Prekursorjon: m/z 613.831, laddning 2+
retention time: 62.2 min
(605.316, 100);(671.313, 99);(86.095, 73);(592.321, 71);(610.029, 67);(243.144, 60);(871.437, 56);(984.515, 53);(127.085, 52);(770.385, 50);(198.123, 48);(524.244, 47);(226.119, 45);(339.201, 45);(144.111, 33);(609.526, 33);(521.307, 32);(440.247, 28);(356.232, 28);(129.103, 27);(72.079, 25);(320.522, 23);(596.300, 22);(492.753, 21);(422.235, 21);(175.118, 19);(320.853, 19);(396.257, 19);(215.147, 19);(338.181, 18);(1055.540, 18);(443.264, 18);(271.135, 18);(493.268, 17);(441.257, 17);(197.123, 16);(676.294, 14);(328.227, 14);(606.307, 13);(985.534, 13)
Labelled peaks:
m/z 72.079: imm. V
m/z 86.095: imm. L/I
m/z 144.111: a1
m/z 175.118: y1
m/z 215.147: a2
m/z 226.119: b2-NH3
m/z 243.144: b2
m/z 338.181: y2
m/z 339.201: b3-NH3
m/z 356.232: b3
m/z 440.247: b4-NH3
m/z 492.753: y8^2
m/z 524.244: y4
m/z 605.316: precursor-NH3^2
m/z 671.313: y5
m/z 770.385: y6
m/z 871.437: y7
m/z 984.515: y8
m/z 1055.540: y9
Match: K[Carbamyl]ALTVFGEYR
Confidence in the match: 80%
Other possibilities: [Carbamyl]-KALTVFGEYR (prob. 10%)
The fragments leave the site open.
Protein's organism: Haloferax mediterranei; Precursor neutral mass: 1225.647 Da

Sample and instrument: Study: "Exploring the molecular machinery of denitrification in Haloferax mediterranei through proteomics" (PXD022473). The sample was obtained from Haloferax mediterranei ATCC 33500. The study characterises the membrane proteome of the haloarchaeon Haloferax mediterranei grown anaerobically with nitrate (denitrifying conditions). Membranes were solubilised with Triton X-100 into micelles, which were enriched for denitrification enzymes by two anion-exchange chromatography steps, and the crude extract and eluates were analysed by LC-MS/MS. The sample: strain: R-4 (ATCC 33500); material: membrane fraction (detergent micelles); genotype: wild type; treatment: anaerobic with 50 mM nitrate (denitrifying); time: 6 days anaerobic incubation; medium: 20% salt water with 0.5% yeast extract; extract: Triton X-100 solubilised membrane proteins; method: reversed-phase peptide LC, positive ESI QTOF, Auto MS/MS. Digestion protease: trypsin. Dissociation method: CID.